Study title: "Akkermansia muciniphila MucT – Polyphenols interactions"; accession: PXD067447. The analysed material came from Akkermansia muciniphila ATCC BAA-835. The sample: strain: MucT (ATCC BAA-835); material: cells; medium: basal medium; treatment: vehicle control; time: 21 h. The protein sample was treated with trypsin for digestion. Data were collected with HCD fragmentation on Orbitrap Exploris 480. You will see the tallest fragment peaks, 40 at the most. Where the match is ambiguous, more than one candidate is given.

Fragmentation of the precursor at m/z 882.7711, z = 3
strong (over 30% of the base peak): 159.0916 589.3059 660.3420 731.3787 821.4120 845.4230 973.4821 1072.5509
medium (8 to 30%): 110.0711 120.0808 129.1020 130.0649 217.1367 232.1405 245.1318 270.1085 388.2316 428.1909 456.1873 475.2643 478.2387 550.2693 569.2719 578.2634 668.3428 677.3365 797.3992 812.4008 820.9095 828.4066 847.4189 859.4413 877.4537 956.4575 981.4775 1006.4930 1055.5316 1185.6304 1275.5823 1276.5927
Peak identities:
232.1405: y2+ +GR
388.2316: y4+ +GV
475.2643: y5+ +S
589.3059: y6+ +N
660.3420: y7+ +A
731.3787: y8+ +A
845.4230: y9+ +N
973.4821: y10+ +Q
1072.5509: y11+ +V
1185.6304: y12+ +L
820.9095: y16++
245.1318: b2+ +ML
578.2634: b5+ +EGF
677.3365: b6+ +V
877.4537: b8+ +SL
1006.4930: b9+ +E
1275.5823: b12+ +PGD
828.4066: y9-NH3+
956.4575: y10-NH3+
478.2387: y10-H2O++
1055.5316: y11-NH3+
812.4008: y16-NH3++
859.4413: b8-H2O+
217.1367: a2+
550.2693: a5+
270.1085: int PGD
456.1873: int PGDW
569.2719: int PGDWL
668.3428: int PGDWLV
120.0808: immonium F
159.0916: immonium W
821.4120: y16++ M+1
1276.5927: b12+ M+1
Likeliest peptide: MLEGFVSLEPGDWLVQNAANSGVGR - 99%
Modified residues: none; Formula: C116H180N32O37S; Calculated mass: 2645.2908 Da; Mass error: +0.3 ppm; Explained intensity: 90%; Bonds covered: 16 of 24; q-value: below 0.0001; Protein: enoyl-[acyl-carrier-protein] reductase (Amuc_1190, B2URD0); Species: Akkermansia muciniphila; Neutral mass: 2645.291 Da; Stretches of unproven order: M1-L2, E3-F5, S7-L8, P10-D12, G22-V23, G24-R25